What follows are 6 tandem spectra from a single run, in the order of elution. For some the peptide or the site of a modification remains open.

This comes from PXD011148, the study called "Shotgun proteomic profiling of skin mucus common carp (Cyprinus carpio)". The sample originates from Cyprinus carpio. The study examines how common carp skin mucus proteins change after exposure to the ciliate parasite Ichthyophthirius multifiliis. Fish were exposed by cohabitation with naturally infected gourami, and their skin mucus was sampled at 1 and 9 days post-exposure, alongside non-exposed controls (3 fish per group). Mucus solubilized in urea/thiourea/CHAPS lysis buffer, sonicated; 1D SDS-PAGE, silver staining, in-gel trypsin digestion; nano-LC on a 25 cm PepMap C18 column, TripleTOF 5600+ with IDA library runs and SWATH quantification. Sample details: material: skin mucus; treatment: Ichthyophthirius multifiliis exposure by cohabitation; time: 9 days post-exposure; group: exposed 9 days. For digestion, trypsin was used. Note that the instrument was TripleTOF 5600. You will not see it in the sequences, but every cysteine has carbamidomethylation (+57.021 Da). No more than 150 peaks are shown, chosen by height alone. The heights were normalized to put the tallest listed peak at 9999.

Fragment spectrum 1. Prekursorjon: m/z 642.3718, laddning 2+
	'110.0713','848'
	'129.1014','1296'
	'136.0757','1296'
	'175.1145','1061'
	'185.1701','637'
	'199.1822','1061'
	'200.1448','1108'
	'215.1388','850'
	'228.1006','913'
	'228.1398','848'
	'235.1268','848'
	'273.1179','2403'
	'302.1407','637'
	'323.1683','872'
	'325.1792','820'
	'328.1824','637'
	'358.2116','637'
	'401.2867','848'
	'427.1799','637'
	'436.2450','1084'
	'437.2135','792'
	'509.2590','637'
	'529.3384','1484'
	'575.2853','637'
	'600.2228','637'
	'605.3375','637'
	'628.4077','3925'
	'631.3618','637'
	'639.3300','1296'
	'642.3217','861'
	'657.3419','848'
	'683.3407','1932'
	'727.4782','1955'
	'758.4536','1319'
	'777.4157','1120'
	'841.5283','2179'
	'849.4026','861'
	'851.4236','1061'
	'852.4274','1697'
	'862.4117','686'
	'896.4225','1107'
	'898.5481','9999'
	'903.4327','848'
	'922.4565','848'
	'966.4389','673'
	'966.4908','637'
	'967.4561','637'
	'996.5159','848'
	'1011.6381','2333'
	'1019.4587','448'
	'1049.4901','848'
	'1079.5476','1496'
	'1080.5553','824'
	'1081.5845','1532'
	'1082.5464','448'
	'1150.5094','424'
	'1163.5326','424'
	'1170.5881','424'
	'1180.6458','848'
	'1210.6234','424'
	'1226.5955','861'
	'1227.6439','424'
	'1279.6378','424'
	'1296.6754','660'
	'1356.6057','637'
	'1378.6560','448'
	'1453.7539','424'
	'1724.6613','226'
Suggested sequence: TGNLGNVVQILR
Conf.: near certain
Precursor mass error: -5.2 ppm
Fragment annotation: y3 (401.2867), y4 (529.3384), y5 (628.4077), y6 (727.4782), y7 (841.5283), y8 (898.5481), y9 (1011.6381), b3 (273.1179)

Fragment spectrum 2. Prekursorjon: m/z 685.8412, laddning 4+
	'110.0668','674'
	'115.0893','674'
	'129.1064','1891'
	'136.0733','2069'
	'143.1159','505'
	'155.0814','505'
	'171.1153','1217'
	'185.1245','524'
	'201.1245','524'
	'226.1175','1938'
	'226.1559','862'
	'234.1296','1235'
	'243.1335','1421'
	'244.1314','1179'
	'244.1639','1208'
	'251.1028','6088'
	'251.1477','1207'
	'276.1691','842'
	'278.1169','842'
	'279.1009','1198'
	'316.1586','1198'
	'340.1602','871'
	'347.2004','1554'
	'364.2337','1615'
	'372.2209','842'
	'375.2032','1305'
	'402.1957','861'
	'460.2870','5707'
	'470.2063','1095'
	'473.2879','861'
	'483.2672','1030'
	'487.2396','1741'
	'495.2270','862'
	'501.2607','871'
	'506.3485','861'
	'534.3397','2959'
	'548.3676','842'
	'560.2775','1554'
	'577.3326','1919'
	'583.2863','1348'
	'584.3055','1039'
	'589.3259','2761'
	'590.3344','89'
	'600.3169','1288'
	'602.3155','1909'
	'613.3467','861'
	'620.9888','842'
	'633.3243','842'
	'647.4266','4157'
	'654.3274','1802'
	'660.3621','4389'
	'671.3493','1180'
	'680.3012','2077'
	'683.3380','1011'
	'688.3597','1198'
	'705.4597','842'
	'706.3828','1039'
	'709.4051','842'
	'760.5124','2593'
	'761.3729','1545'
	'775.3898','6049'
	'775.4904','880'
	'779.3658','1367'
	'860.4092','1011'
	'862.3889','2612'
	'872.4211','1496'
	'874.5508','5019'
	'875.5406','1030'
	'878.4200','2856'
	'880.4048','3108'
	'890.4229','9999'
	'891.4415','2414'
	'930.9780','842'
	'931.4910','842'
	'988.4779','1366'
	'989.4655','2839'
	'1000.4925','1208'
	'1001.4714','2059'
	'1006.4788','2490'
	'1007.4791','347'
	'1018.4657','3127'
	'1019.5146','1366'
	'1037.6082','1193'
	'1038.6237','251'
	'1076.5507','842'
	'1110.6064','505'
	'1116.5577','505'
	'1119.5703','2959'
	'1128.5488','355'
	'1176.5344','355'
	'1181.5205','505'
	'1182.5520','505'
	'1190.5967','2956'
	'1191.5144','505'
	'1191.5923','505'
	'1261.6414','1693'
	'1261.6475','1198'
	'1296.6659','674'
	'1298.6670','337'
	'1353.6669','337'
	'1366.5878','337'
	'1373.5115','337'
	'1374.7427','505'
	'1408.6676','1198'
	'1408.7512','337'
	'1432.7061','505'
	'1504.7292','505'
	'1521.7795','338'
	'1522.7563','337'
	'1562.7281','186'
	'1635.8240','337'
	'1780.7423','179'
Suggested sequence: DYTGKDVTPQNFLAALQGDESTNKK
Conf.: near certain
Precursor mass error: +0.2 ppm
Fragment annotation: y5 (577.3326), y6 (706.3828), y8 (878.4200), y9 (1006.4788), y10 (1119.5703), y10^2+ (560.2775), y11 (1190.5967), y12 (1261.6414), y13 (1374.7427), y14 (1521.7795), y15 (1635.8240), y17^2+ (930.9780), y17^3+ (620.9888), b2 (279.1009), b6 (680.3012), b7 (779.3658), b8 (880.4048), b22^2+ (1176.5344), y3-NH3 (372.2209), y6-H2O (688.3597), y7-H2O^2+ (402.1957), y8-H2O (860.4092), y9-H2O (988.4779), y9-NH3 (989.4655), y9-NH3^2+ (495.2270), b8-H2O (862.3889), a2 (251.1028), internal PQN (340.1602), internal NFL (375.2032), internal PQNFL (600.3169), internal PQNFLA (671.3493), immonium Y (136.0733), y9 isotope (1007.4791), y11 isotope (1191.5923)

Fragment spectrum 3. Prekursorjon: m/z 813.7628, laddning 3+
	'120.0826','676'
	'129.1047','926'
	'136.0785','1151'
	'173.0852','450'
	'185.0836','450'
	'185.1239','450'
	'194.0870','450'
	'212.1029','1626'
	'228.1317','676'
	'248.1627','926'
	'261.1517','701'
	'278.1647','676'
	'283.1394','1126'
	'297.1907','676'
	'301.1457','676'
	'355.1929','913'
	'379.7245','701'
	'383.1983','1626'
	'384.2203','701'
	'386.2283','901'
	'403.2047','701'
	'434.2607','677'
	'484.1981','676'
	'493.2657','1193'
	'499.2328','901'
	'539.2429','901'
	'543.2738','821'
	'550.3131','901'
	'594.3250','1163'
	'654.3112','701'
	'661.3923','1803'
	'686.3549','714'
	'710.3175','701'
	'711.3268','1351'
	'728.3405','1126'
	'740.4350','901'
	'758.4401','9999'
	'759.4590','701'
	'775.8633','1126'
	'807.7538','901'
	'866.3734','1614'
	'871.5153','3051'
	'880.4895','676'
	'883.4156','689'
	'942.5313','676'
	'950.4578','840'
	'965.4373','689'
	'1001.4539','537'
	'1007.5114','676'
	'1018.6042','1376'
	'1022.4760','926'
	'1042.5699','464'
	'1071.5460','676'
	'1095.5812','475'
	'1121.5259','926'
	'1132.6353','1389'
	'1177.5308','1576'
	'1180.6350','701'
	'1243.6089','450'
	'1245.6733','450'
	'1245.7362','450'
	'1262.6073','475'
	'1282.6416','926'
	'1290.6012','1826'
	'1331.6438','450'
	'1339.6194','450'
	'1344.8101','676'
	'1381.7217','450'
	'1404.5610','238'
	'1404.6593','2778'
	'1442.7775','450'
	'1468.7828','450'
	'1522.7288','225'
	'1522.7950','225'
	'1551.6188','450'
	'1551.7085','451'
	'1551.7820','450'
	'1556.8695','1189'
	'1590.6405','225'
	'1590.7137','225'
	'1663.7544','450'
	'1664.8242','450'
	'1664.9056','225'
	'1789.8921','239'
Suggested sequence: QTAVCSVHPDVLNFLPGGLSVTK
Conf.: near certain
Precursor mass error: +1.6 ppm
Fragment annotation: y2 (248.1627), y4 (434.2607), y7 (661.3923), y8 (758.4401), y8^2+ (379.7245), y9 (871.5153), y10 (1018.6042), y11 (1132.6353), y12 (1245.7362), y13 (1344.8101), y15 (1556.8695), b3 (301.1457), b8 (883.4156), b12^2+ (654.3112), y8-H2O (740.4350), y14-NH3 (1442.7775), b2-H2O (212.1029), b3-H2O (283.1394), b4-NH3 (383.1983), b7-H2O (728.3405), b8-NH3 (866.3734), b10-H2O^2+ (539.2429), b11-NH3 (1177.5308), b12-NH3 (1290.6012), b13-NH3 (1404.6593), b14-NH3 (1551.7085), b14-H2O^2+ (775.8633), b15-NH3 (1664.8242), prec-H2O^3+ (807.7538), internal CSVH (484.1981), internal PDVLNF (686.3549), immonium F (120.0826)

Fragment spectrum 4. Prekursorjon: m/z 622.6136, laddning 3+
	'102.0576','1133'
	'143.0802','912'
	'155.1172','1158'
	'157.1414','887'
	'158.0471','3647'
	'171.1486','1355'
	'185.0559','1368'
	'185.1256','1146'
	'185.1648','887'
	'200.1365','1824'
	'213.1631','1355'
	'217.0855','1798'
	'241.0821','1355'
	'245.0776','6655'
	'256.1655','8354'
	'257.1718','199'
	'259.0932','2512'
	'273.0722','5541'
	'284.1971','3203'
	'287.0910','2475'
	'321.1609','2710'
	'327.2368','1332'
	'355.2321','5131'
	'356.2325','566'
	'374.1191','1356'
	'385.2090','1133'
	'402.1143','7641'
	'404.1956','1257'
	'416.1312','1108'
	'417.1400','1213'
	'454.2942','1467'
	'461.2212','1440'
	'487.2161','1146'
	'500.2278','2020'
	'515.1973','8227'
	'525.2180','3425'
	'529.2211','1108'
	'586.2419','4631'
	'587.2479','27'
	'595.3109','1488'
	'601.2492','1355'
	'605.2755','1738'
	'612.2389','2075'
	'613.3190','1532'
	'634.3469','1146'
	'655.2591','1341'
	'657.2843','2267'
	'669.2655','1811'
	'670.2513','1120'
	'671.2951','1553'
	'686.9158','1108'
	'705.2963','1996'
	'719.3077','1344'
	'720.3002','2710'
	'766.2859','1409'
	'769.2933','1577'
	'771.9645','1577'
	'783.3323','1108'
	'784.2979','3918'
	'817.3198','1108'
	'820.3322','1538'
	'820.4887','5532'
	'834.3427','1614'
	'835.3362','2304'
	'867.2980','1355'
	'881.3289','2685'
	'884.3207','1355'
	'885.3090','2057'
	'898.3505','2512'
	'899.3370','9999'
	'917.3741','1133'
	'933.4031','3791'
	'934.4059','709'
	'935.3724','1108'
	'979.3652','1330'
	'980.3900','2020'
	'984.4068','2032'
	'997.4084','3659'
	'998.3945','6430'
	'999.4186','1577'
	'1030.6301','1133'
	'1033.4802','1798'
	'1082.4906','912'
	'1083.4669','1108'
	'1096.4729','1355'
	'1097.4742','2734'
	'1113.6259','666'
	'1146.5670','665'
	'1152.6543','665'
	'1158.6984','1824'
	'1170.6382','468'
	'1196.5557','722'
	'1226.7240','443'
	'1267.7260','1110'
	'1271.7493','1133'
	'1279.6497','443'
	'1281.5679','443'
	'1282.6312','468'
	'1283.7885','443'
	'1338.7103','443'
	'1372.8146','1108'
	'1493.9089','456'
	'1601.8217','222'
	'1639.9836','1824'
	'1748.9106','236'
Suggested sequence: (+42.01)-DEEIAALVVDNGSGM(+15.99)CK
Conf.: very likely
Precursor mass error: +0.4 ppm
Fragment annotation: y6 (655.2591), y7 (769.2933), y8 (884.3207), y10 (1082.4906), b1 (158.0471), b2 (287.0910), b3 (416.1312), b4 (529.2211), b6 (671.2951), y8-CH4SO (820.3322), y8-NH3 (867.2980), a2 (259.0932)

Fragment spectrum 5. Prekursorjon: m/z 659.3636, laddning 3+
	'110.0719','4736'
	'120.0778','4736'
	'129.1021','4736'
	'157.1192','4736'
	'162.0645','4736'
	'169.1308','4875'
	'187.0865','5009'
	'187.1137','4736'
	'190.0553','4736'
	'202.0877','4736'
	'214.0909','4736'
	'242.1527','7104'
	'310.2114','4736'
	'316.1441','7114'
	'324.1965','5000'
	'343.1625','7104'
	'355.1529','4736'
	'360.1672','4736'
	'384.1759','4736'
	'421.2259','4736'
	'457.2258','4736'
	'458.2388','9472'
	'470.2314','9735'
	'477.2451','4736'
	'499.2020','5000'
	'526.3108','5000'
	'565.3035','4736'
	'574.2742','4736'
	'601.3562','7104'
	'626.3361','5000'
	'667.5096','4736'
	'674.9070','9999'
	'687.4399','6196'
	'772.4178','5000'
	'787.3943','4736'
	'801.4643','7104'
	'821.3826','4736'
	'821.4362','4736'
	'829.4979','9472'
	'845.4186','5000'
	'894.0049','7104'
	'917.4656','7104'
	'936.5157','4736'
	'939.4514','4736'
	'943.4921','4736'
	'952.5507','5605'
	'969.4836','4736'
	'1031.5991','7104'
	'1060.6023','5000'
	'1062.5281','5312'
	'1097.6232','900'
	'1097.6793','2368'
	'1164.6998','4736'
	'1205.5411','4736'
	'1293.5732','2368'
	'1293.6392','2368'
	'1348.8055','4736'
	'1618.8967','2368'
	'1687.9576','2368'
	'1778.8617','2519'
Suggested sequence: (+42.01)-M(+15.99)EPVILANSKFSIDLLK
Conf.: toss-up
Fragment annotation: y12 (1348.8055), y12^2+ (674.9070), y15^2+ (829.4979), y16^2+ (894.0049), b1 (190.0553), y1-H2O (129.1021)

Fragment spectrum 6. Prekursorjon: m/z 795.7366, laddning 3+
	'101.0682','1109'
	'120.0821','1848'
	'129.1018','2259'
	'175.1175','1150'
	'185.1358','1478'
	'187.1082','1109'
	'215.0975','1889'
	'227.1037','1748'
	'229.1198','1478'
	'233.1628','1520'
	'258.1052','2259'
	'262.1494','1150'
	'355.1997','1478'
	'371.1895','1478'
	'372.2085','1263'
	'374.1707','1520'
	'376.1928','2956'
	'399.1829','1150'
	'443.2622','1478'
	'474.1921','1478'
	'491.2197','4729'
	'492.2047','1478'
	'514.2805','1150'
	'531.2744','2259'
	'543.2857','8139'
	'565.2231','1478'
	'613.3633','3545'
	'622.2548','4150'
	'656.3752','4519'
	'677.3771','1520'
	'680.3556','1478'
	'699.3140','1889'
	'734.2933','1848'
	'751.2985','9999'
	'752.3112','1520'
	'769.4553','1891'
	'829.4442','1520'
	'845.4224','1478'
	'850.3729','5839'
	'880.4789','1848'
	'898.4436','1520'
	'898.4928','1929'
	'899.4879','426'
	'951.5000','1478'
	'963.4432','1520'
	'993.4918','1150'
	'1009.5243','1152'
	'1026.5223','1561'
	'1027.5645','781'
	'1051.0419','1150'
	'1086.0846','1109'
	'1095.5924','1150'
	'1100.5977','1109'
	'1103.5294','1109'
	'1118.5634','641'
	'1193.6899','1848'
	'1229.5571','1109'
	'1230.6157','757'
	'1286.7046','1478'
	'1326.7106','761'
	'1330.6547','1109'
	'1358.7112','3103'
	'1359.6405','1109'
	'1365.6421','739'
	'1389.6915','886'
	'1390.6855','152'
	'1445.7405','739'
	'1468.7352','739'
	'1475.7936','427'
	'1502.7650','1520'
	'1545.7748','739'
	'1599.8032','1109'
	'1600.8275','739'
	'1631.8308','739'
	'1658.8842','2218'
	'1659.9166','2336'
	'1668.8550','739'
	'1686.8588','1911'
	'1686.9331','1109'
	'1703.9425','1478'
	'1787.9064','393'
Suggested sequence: DVVDGNVSSPEFIQELLPAAER
Conf.: very likely
Precursor mass error: +0.8 ppm
Fragment annotation: y1 (175.1175), y5 (543.2857), y6 (656.3752), y7 (769.4553), y8 (898.4928), y11 (1286.7046), y14 (1599.8032), y15 (1686.8588), b2 (215.0975), b13 (1359.6405), y8-H2O (880.4789), y9-NH3 (1009.5243), y15-H2O (1668.8550), a2 (187.1082), internal IQE (371.1895), internal PEF (374.1707), immonium F (120.0821)